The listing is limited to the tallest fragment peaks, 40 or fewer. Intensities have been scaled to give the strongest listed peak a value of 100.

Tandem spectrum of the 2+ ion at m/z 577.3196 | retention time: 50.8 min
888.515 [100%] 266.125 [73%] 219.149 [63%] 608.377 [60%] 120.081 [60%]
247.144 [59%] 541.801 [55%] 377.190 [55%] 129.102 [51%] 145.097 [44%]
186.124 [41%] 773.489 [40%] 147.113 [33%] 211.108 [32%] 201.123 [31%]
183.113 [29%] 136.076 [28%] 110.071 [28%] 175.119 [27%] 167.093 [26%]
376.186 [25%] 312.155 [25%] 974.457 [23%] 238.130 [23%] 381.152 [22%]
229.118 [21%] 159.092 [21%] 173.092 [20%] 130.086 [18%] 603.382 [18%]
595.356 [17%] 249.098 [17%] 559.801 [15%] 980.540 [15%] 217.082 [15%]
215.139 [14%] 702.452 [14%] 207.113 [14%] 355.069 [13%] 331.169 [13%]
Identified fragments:
175.119	y1 +R
603.382	y5
702.452	y6 +V
773.489	y7 +A
888.515	y8 +D
541.801	y9++ +H[Carbamidomethyl]
266.125	b2 +AH[Carbamidomethyl]
381.152	b3 +D
238.130	a2
110.071	imm. H
Possible peptides: {"AH[Carbamidomethyl]DAVLTLTR": "likely"}

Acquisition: The sample was prepared from Bos taurus. Rod outer segments in LiP buffer, calmodulin titration, 5 min proteinase K or water, boiled, deoxycholate, TCEP/iodoacetamide, trypsin/Lys-C, C18 cleanup; Easy-nLC 1200 C18 120 min gradient, Orbitrap Exploris 480, 41-window DIA; pooled DDA for library. Peptides were produced with trypsin as the protease. Instrument and fragmentation method: Orbitrap Exploris 480, HCD.